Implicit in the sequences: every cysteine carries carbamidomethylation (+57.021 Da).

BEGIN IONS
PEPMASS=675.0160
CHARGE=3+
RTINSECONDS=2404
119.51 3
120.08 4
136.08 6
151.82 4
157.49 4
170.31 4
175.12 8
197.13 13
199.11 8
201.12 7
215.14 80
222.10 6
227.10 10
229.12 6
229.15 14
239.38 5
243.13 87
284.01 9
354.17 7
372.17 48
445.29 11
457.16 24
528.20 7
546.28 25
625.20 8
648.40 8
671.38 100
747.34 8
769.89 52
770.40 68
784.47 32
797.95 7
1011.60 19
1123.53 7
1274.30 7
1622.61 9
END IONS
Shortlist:
1. LEELPEDDANLLPEKAAR: 0.90
Modified residues: none
Mass error: -0.4 ppm
Matched intensity: 76%
Protein: Transmembrane protein 79 (TMEM79, Q9BSE2)
Position in protein: 110-127
Neutral mass: 2022.026 Da
Order taken from the database: L1-E2, P5-A9, N10-L11, P13-E14, K15-A17
Ions assigned:
671.38,y6
243.13,b2
215.14,a2
770.40,y14^2+ isotope
769.89,y14^2+
372.17,b3
784.47,y7
457.16,internal PEDD
1011.60,y9
445.29,y4
227.10,internal PE
175.12,y1
199.11,internal PE-CO
354.17,b3-H2O

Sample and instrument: The sample material stems from Homo sapiens. Protease: trypsin. Fragmentation was carried out by HCD.